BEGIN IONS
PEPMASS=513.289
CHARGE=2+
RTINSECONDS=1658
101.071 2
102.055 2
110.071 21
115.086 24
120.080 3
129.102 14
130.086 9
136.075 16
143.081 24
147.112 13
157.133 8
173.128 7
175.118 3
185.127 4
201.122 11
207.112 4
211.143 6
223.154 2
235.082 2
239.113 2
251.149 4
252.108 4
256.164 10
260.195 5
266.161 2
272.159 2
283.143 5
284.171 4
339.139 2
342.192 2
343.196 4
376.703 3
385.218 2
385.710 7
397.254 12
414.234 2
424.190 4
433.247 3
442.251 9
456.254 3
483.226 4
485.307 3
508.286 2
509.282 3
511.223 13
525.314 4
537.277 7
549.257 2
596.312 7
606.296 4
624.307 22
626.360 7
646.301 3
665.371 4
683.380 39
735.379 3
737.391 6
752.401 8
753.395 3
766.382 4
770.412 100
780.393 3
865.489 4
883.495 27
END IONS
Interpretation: AALSGTQHIK (firm)
Modified residues: none | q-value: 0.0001 | From protein: Chaperone protein ClpB (clpB, Q9KU18) | Location: 467-476 | Species: Vibrio cholerae | Measured neutral mass: 1024.563 Da | Order not shown by the fragments: none
Interpreted peaks:
| m/z | ion |
|---|---|
| 101.071 | Imm-Q |
| 110.071 | Imm-H |
| 115.086 | a2 |
| 129.102 | y1-18 |
| 130.086 | y1-17 |
| 143.081 | b2 |
| 147.112 | y1 |
| 157.133 | internal AL-28 |
| 173.128 | internal LS-28 |
| 185.127 | internal AL |
| 201.122 | internal LS |
| 223.154 | internal HI-28 |
| 251.149 | internal HI |
| 256.164 | b3 |
| 260.195 | y2 |
| 272.159 | internal ALS |
| 342.192 | y6^2+ |
| 343.196 | b4 |
| 376.703 | y7-18^2+ |
| 385.710 | y7^2+ |
| 397.254 | y3 |
| 424.190 | internal GTQH |
| 433.247 | y8-18^2+ |
| 442.251 | y8^2+ |
| 508.286 | y4-17 |
| 525.314 | y4 |
| 626.360 | y5 |
| 665.371 | y6-18 |
| 683.380 | y6 |
| 752.401 | y7-18 |
| 766.382 | b8 |
| 770.412 | y7 |
| 865.489 | y8-18 |
| 883.495 | y8 |

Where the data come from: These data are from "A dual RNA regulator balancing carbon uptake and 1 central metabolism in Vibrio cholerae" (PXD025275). Taxonomy: Vibrio cholerae O1 biovar El Tor str. N16961. Anti-FLAG co-immunoprecipitation from mid-log LB cultures; SP3 cleanup, reduction, alkylation, trypsin digestion; nanoLC on Acclaim PepMap C18 (50 cm) coupled to Q Exactive Plus; Proteome Discoverer SequestHT search. The sample: material: cell lysate immunoprecipitate; genotype: wild type with SPA-tagged vcdP over-expression plasmid; treatment: anti-FLAG pull-down; medium: LB; time: mid-log phase. Protease: trypsin. Acquired on Q Exactive Plus with HCD.